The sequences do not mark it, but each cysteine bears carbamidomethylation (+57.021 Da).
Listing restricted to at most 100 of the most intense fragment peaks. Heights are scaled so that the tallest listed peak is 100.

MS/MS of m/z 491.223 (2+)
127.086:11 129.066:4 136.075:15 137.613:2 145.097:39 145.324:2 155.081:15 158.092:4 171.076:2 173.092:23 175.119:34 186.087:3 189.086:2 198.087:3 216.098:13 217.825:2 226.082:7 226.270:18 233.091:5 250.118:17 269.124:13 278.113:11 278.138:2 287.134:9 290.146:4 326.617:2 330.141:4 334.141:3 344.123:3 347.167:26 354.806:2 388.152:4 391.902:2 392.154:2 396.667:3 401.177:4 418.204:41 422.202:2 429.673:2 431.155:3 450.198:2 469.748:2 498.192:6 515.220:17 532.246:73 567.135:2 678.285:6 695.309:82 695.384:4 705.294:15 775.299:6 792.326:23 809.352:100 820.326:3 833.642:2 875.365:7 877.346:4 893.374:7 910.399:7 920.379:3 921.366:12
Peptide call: SQAYGDNAR (prob. 0.90)
Elemental formula: C39H60N14O16
Theoretical neutral mass: 980.4312 Da
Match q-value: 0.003
Source protein: Uncharacterized protein (CHLRE_11g477100v5, A0A2K3D8F0)
Residues: 469-477
What each peak is: Imm-Y at 136.075, y1-NH3 at 158.092, y1 at 175.119, b2-H2O at 198.087, b2 at 216.098, b3-H2O at 269.124, b3 at 287.134, a4 at 422.202, b4 at 450.198, y5-NH3 at 515.220, y5 at 532.246, y6-NH3 at 678.285, y6 at 695.309

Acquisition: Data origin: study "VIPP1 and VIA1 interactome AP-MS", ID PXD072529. Species listed for the study: Synechocystis sp. PCC 6803 and Chlamydomonas reinhardtii. The study identifies interaction partners of the chloroplast protein VIA1 and the thylakoid remodelling factor VIPP1, using FLAG and anti-VIPP1 co-immunoprecipitation with mass spectrometry in Chlamydomonas reinhardtii under standard and high light, in wild type and via1 backgrounds, with bead-only or untagged controls. A FLAG IP of a tagged VIA1 ortholog in Synechocystis sp. PCC 6803 tests conservation. Sample details: extract: co-immunoprecipitation eluate, in-gel trypsin digest. Proteins were subjected to digestion with trypsin. Dissociation method: HCD.